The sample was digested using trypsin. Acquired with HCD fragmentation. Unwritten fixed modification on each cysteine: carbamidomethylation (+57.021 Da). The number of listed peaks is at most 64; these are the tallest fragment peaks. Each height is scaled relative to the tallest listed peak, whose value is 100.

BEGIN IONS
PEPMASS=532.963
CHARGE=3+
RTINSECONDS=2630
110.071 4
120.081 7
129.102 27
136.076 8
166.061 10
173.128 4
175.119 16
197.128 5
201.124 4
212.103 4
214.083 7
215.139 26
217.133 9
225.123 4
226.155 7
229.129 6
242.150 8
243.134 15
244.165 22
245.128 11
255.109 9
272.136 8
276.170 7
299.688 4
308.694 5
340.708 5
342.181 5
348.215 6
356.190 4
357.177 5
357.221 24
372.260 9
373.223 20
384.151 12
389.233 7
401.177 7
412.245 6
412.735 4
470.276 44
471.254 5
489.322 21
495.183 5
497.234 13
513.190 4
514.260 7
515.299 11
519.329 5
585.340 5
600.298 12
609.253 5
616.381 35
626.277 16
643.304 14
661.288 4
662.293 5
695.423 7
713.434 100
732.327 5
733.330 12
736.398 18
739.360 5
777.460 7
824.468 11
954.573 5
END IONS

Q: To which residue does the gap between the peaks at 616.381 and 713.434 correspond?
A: Difference 97.053, in line with proline (P) (residue mass 97.053).

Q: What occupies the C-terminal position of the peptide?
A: Residue: lysine (K).

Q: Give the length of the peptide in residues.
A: Residue count: 13.

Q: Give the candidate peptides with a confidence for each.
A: LEN(deam)REIQPPFKPK [0.95]

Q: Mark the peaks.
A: 713.434 -> y(6) | 470.276 -> int(PPFK) | 616.381 -> y(5) | 129.102 -> y(1)-H2O | 215.139 -> a(2) | 357.221 -> y(6) 2+ | 244.165 -> y(2) | 373.223 -> int(PFK) | 626.277 -> b(5)-NH3 | 243.134 -> b(2) | 643.304 -> b(5) | 497.234 -> b(4)-NH3 | 824.468 -> y(7)-NH3 | 245.128 -> int(PF) | 217.133 -> int(PF-CO) | 372.260 -> y(3) | 272.136 -> int(N(deam)R) | 242.150 -> int(IQ) | 120.081 -> imm(F) | 401.177 -> int(EN(deam)R) | 226.155 -> y(2)-H2O | 514.260 -> b(4) | 276.170 -> int(FK) | 342.181 -> int(PPF) | 519.329 -> y(4) | 308.694 -> y(5) 2+ | 739.360 -> b(6)-NH3 | 954.573 -> y(8) | 225.123 -> b(2)-H2O | 412.735 -> y(7)-NH3 2+

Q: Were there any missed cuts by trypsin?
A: The missed-cleavage count is 1, with no cut after R4.

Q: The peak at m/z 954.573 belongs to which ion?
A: For m/z 954.573, the assignment is y(8): the last 8 residues (IQPPFKPK), charge 1+.